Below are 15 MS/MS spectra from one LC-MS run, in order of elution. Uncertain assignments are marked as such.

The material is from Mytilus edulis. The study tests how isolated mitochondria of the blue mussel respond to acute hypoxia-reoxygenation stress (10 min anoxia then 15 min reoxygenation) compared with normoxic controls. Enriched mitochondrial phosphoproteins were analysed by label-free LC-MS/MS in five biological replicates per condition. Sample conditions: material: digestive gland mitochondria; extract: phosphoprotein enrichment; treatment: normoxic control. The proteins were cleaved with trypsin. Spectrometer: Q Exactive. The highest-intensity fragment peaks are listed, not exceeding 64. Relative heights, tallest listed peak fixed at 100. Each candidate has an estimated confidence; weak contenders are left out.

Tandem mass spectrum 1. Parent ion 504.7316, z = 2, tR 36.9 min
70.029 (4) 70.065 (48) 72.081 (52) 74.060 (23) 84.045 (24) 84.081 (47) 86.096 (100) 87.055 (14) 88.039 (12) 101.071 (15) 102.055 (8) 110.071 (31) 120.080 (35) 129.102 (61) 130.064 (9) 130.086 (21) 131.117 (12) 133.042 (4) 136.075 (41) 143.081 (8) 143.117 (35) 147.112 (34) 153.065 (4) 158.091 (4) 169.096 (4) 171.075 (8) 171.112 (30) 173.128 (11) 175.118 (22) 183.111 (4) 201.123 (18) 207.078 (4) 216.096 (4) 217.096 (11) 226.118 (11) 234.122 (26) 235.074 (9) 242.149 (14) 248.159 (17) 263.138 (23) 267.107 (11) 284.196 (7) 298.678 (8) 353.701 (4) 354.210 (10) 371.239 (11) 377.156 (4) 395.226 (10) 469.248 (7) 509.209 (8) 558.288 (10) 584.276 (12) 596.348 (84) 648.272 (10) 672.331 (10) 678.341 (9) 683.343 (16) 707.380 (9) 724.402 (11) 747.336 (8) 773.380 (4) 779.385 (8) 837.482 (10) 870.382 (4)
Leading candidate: M[Oxidation]STNYFTK selected as M+1
Match probability: 0.95
Calculated monoisotopic mass: 1006.4430 Da | Order not fixed by the main ion series: M1-S2
Ions assigned:
* 147.112 = y1+
* 248.159 = y2+
* 395.226 = y3+
* 558.288 = y4+
* 672.331 = y5+
* 773.380 = y6+
* 235.074 = b2+
* 129.102 = y1-H2O+
* 130.086 = y1-NH3+
* 171.075 = b2-CH4SO+
* 207.078 = a2+
* 74.060 = imm. T
* 84.081 = imm. K-NH3
* 87.055 = imm. N
* 120.080 = imm. F
* 136.075 = imm. Y

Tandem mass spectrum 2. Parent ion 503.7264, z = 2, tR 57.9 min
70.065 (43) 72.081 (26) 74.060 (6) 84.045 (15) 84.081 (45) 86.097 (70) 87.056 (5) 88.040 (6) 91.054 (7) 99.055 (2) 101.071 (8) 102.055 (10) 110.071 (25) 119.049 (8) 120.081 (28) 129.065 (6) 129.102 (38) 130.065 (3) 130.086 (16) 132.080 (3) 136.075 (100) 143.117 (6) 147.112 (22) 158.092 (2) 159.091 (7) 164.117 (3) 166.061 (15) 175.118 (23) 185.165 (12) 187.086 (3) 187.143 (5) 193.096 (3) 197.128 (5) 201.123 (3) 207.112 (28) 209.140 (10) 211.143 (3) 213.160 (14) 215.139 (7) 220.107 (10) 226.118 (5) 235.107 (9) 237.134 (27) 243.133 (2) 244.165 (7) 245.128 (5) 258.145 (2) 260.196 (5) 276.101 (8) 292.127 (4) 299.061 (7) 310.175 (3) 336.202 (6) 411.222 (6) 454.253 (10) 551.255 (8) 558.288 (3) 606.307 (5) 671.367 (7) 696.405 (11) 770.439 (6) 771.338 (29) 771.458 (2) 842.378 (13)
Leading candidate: YAGYNFDR selected as M+1
Match probability: 0.65
Ions assigned:
* 175.118 = y1+
* 551.255 = y4+
* 771.338 = y6+
* 842.378 = y7+
* 235.107 = b2+
* 292.127 = b3+
* 158.092 = y1-NH3+
* 207.112 = a2+
* 87.056 = imm. N
* 88.040 = imm. D
* 120.081 = imm. F
* 136.075 = imm. Y

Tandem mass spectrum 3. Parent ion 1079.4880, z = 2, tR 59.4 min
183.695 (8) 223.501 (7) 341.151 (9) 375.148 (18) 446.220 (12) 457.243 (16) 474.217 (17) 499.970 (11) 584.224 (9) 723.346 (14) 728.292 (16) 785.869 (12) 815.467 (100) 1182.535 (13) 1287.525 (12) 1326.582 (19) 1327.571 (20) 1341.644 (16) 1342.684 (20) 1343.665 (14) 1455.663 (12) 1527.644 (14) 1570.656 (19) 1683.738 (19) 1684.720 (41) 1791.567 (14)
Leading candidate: ASSEVLDEGSTDKDHEFYK selected as M+1
Match probability: 0.90
Calculated monoisotopic mass: 2155.9546 Da | Order not fixed by the main ion series: A1-E4, D7-E8, G9-S10, T11-D14, H15-E16, F17-K19
Ions assigned:
* 457.243 = y3+
* 723.346 = y5+
* 1182.535 = y9+
* 1326.582 = y11+
* 1570.656 = y13+
* 1683.738 = y14+
* 375.148 = b4+
* 474.217 = b5+
* 446.220 = a5+

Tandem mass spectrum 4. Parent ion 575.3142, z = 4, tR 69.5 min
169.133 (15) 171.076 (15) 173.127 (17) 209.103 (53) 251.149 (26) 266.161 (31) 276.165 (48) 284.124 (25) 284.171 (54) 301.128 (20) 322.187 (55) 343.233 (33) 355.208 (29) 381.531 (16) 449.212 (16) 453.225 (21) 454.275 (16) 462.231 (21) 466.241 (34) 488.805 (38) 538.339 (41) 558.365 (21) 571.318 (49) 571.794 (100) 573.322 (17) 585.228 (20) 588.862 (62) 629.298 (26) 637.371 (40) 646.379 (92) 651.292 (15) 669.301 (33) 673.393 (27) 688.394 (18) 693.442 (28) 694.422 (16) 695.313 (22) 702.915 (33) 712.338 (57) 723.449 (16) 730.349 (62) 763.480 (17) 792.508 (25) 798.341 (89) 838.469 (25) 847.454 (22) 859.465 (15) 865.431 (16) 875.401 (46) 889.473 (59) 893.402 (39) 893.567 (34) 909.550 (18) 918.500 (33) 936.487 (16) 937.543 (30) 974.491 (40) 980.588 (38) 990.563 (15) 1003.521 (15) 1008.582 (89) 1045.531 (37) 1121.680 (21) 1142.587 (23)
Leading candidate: NTLHYTYLDTVGRPVIVAHK selected as M+1
Match probability: 0.99
Calculated monoisotopic mass: 2296.2328 Da | Order not fixed by the main ion series: N1-H4, G12-R13, P14-I16, H19-K20
Ions assigned:
* 284.171 = y2+
* 355.208 = y3+
* 454.275 = y4+
* 763.480 = y7+
* 488.805 = y9++
* 538.339 = y10++
* 588.862 = y11++
* 646.379 = y12++
* 702.915 = y13++
* 466.241 = b4+
* 629.298 = b5+
* 730.349 = b6+
* 893.402 = b7+
* 266.161 = y2-H2O+
* 637.371 = y12-H2O++
* 449.212 = b4-NH3+
* 712.338 = b6-H2O+
* 875.401 = b7-H2O+

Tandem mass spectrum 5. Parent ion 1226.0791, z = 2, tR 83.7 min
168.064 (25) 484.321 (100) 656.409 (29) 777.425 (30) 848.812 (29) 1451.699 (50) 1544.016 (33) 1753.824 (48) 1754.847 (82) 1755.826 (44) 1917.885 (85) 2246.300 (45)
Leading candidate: VSEAFYSSQSTNESNYATPVIR selected as M+1
Match probability: 0.55
Ions assigned:
* 484.321 = y4+
* 656.409 = y6+
* 1451.699 = y13+
* 1753.824 = y16+

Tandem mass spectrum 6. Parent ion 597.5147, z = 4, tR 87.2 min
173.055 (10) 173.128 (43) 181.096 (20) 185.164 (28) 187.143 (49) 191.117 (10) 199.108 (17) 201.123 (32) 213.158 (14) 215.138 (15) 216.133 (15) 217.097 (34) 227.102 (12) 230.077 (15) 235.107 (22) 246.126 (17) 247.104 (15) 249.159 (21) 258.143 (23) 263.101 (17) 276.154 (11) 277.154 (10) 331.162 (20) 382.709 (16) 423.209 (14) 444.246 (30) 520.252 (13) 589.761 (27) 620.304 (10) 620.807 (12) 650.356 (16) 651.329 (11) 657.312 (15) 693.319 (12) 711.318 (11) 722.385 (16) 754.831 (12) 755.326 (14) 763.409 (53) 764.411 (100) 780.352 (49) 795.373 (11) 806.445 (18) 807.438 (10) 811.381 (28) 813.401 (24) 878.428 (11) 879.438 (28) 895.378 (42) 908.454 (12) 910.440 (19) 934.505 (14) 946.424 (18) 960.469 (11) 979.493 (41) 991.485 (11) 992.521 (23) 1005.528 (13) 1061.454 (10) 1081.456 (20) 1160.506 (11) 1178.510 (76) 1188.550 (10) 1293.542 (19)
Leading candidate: FDGGDC[Carbamidomethyl]ILSKDPWDSC[Carbamidomethyl]KEEK selected as M+1
Match probability: 0.99
Calculated monoisotopic mass: 2385.0253 Da | Order not fixed by the main ion series: F1-D2, G3-I7, C16-E18, E19-K20
Ions assigned:
* 276.154 = y2+
* 693.319 = y5+
* 780.352 = y6+
* 895.378 = y7+
* 1081.456 = y8+
* 1178.510 = y9+
* 589.761 = y9++
* 1293.542 = y10+
* 711.318 = y11++
* 754.831 = y12++
* 811.381 = y13++
* 263.101 = b2+
* 258.143 = y2-H2O+
* 1160.506 = y9-H2O+
* 235.107 = a2+
* 230.077 = int DGG
* 331.162 = int SKD
* 444.246 = int LSKD
* 755.326 = y12++ M+1

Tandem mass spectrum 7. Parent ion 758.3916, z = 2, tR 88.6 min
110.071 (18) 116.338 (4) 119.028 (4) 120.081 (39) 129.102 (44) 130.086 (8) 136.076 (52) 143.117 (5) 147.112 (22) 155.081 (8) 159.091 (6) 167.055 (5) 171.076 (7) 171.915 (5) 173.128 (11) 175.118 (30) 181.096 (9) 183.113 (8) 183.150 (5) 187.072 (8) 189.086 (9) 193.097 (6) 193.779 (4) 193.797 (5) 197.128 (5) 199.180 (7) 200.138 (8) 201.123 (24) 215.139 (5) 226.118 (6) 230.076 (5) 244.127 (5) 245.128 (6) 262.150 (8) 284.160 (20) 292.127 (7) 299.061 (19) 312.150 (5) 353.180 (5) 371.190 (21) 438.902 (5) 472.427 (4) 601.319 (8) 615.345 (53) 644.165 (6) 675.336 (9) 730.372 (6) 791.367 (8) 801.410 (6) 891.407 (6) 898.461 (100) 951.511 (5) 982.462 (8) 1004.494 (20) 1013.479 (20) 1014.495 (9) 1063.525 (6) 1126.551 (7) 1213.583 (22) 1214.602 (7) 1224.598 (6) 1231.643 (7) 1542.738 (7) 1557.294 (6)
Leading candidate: STISLDPADTPLER selected as M+1
Match probability: 0.99
Calculated monoisotopic mass: 1513.7624 Da | Order not fixed by the main ion series: S1-T2, I3-L5, T10-E13
Ions assigned:
* 175.118 = y1+
* 615.345 = y5+
* 730.372 = y6+
* 801.410 = y7+
* 898.461 = y8+
* 1013.479 = y9+
* 189.086 = b2+
* 171.076 = b2-H2O+
* 284.160 = b3-H2O+
* 371.190 = b4-H2O+

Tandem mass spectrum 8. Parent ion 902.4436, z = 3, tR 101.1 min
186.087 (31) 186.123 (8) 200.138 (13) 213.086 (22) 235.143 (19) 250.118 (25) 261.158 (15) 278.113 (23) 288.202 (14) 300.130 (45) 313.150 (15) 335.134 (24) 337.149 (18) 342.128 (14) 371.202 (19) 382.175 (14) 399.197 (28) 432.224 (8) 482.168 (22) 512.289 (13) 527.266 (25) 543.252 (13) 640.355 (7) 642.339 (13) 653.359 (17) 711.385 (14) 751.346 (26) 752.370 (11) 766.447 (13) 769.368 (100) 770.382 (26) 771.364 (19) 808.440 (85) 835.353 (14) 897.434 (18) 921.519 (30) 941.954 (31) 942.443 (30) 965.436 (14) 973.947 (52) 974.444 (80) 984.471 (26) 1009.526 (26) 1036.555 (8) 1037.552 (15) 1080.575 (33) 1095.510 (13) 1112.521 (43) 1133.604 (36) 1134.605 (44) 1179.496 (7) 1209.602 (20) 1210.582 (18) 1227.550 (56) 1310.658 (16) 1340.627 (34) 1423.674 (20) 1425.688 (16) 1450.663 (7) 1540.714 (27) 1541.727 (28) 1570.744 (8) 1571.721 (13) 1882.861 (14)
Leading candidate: ANNVLFVPGSAFM[Oxidation]IDQSQPC[Carbamidomethyl]SHIR selected as M+1
Match probability: 0.90
Other candidates: ANNVLFVP[Oxidation]GSAFMIDQSQPC[Carbamidomethyl]SHIR selected as M+1, 0.10
Calculated monoisotopic mass: 2703.2897 Da | Order not fixed by the main ion series: A1-N2, F6-V7, P8-M13, P19-H22, I23-R24
Ions assigned for the leading candidate:
* 288.202 = y2+
* 769.368 = y6+
* 897.434 = y7+
* 984.471 = y8+
* 1112.521 = y9+
* 1227.550 = y10+
* 1340.627 = y11+
* 973.947 = y17++
* 186.087 = b2+
* 300.130 = b3+
* 399.197 = b4+
* 512.289 = b5+
* 1095.510 = y9-NH3+
* 1423.674 = y12-CH4SO+
* 1570.744 = y13-CH4SO+
* 965.436 = y17-NH3++
* 382.175 = b4-NH3+
* 371.202 = a4+
* 313.150 = int SQP
* 974.444 = y17++ M+1

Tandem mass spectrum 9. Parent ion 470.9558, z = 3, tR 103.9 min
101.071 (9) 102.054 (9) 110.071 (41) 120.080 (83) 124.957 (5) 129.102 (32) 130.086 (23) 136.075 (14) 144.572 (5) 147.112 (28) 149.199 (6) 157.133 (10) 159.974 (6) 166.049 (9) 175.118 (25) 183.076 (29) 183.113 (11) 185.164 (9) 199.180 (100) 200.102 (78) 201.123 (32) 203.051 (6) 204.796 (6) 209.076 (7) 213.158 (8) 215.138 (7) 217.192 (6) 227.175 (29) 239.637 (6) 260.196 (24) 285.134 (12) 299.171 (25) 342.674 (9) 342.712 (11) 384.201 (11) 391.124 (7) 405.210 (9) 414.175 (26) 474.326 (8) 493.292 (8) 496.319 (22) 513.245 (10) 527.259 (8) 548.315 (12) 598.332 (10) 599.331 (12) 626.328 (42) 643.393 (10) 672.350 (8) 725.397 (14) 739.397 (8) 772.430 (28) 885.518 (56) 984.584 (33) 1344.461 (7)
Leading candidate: LLAQVLEFHVLK selected as M+1
Match probability: 0.99
Calculated monoisotopic mass: 1408.8442 Da | Order not fixed by the main ion series: A3-Q4, H9-V10
Ions assigned:
* 147.112 = y1+
* 260.196 = y2+
* 496.319 = y4+
* 643.393 = y5+
* 772.430 = y6+
* 885.518 = y7+
* 984.584 = y8+
* 227.175 = b2+
* 129.102 = y1-H2O+
* 130.086 = y1-NH3+
* 548.315 = y9-NH3++
* 199.180 = a2+
* 185.164 = int VL-CO
* 200.102 = int AQ
* 213.158 = int VL
* 285.134 = int FH
* 299.171 = int AQV
* 384.201 = int FHV
* 414.175 = int EFH
* 513.245 = int EFHV
* 527.259 = int LEFH
* 101.071 = imm. Q
* 102.054 = imm. E
* 110.071 = imm. H
* 120.080 = imm. F

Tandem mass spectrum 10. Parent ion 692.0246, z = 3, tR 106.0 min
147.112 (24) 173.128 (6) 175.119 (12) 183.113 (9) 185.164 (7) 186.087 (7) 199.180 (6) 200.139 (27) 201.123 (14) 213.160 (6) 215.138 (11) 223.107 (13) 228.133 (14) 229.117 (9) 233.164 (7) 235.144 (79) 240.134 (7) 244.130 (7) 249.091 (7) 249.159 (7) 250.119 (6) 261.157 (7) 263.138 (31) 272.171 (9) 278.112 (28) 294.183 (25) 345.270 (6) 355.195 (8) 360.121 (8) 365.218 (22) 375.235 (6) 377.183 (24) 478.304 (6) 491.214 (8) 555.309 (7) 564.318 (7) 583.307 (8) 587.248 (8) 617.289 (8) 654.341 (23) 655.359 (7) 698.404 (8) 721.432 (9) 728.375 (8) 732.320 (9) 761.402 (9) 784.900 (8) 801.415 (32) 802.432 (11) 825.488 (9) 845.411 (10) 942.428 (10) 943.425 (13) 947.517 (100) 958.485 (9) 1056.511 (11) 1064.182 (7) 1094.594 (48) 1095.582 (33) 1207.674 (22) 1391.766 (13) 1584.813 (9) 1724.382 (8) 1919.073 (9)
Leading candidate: unassigned

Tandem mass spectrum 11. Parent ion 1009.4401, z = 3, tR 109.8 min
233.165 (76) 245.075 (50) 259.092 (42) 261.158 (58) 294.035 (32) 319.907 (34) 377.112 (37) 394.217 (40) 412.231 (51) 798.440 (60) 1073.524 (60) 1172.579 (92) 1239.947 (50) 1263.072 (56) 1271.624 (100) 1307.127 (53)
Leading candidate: LFC[Carbamidomethyl]SEELEEEEDEDVVM[Oxidation]QC[Carbamidomethyl]LIQHK selected as M+1
Match probability: 0.60
Ions assigned:
* 412.231 = y3+
* 798.440 = y6+
* 1073.524 = y8+
* 1172.579 = y9+
* 261.158 = b2+
* 394.217 = y3-H2O+
* 233.165 = a2+
* 245.075 = int ED
* 259.092 = int EE
* 377.112 = int C[Carbamidomethyl]SE

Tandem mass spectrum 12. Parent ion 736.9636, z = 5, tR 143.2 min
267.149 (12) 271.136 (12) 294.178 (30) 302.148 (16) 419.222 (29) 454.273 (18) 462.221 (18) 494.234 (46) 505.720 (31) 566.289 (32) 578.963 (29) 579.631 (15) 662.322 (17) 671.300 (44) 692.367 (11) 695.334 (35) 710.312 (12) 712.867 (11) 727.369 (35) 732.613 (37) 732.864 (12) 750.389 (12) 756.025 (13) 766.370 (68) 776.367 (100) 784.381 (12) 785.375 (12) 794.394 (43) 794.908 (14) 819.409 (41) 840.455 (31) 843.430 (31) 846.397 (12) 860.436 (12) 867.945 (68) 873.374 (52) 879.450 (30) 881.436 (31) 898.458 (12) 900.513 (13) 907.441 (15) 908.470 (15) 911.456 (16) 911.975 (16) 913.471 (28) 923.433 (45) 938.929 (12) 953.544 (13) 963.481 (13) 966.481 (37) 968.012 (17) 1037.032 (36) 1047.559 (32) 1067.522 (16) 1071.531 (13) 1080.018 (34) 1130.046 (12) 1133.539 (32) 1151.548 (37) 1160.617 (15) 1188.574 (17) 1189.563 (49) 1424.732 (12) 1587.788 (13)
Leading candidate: LHGGEPANFLDVGGGVSEQQ[Deamidated]VYDAFHLLTGDAHVK selected as M+2
Match probability: 0.45
Other candidates: LHGGEPANFLDVGGGVSEQ[Deamidated]QVYDAFHLLTGDAHVK selected as M+2, 0.40
Ions assigned for the leading candidate:
* 454.273 = y4+
* 727.369 = y7+
* 840.455 = y8+
* 953.544 = y9+
* 843.430 = y15++
* 1080.018 = y19++
* 494.234 = b5+
* 662.322 = b7+
* 776.367 = b8+
* 923.433 = b9+
* 462.221 = b9++
* 1151.548 = b11+
* 785.375 = y14-NH3++
* 963.481 = y17-NH3++
* 1133.539 = b11-H2O+

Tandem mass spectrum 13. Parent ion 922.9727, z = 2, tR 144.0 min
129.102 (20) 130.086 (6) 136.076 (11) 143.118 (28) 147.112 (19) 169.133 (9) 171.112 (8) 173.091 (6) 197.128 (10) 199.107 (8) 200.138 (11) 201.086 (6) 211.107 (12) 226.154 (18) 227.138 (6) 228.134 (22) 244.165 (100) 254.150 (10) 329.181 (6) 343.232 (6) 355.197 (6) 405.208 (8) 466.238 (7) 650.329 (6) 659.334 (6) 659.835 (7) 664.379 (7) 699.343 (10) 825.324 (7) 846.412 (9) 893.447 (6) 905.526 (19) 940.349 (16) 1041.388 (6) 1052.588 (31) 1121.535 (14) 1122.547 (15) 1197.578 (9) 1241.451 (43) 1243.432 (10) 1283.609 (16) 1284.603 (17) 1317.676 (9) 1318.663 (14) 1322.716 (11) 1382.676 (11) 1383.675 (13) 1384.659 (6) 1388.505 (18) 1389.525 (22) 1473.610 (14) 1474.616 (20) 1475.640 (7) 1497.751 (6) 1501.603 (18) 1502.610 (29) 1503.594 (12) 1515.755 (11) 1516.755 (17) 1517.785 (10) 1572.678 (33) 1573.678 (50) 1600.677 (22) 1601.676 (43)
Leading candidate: NLTPTPVFQFFFSNGK selected as M+1
Match probability: 0.99
Calculated monoisotopic mass: 1842.9305 Da | Order not fixed by the main ion series: N1-L2, P4-T5, P6-V7, F8-Q9, S13-G15
Ions assigned:
* 147.112 = y1+
* 405.208 = y4+
* 699.343 = y6+
* 846.412 = y7+
* 1121.535 = y9+
* 659.334 = y11++
* 1515.755 = y13+
* 228.134 = b2+
* 329.181 = b3+
* 129.102 = y1-H2O+
* 130.086 = y1-NH3+
* 650.329 = y11-H2O++
* 1497.751 = y13-H2O+
* 211.107 = b2-NH3+
* 200.138 = a2+
* 659.835 = y11++ M+1
* 1122.547 = y9+ M+1
* 1516.755 = y13+ M+1

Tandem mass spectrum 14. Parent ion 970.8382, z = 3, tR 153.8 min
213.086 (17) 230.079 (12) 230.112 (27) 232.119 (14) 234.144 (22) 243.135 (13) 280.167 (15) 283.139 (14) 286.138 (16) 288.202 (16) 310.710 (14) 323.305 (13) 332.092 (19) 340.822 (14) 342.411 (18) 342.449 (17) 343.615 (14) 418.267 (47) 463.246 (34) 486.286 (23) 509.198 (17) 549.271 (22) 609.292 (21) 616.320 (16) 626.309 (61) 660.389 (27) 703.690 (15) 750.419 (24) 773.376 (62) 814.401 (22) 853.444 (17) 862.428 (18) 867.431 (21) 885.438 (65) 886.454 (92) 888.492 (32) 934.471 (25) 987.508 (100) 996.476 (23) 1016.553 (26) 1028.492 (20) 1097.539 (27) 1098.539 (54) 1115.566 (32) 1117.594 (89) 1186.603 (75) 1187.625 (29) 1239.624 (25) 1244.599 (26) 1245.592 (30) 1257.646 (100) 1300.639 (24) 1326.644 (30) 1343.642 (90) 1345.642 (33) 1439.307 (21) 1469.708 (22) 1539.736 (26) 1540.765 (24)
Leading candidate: VKYDVFEDFLSPVIAAQTLFYSAASK selected as M+1
Match probability: 0.90
Calculated monoisotopic mass: 2908.4899 Da | Order not fixed by the main ion series: V1-D8, F9-S11, P12-I14, S22-A24, S25-K26
Ions assigned:
* 234.144 = y2+
* 463.246 = y5+
* 626.309 = y6+
* 773.376 = y7+
* 886.454 = y8+
* 987.508 = y9+
* 1115.566 = y10+
* 1186.603 = y11+
* 1257.646 = y12+
* 996.476 = b8+
* 1343.642 = b11+
* 609.292 = y6-NH3+
* 1097.539 = y10-H2O+
* 1098.539 = y10-NH3+
* 549.271 = y10-H2O++
* 1239.624 = y12-H2O+
* 853.444 = b15-H2O++
* 230.112 = int QT

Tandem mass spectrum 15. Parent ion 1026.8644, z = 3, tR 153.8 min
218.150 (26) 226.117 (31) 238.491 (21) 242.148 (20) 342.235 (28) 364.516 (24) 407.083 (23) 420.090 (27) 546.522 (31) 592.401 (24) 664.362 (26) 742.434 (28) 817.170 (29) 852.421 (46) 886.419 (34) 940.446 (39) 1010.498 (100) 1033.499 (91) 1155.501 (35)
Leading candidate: SDEGQQLKFPQLVDVAAQIASGMGFLEAK selected as M+1
Match probability: 0.60
Ions assigned:
* 218.150 = y2+
* 664.362 = y6+
* 852.421 = y8+
* 1010.498 = y10+
* 886.419 = b8+
* 1033.499 = b9+
* 226.117 = int PQ
* 242.148 = int QL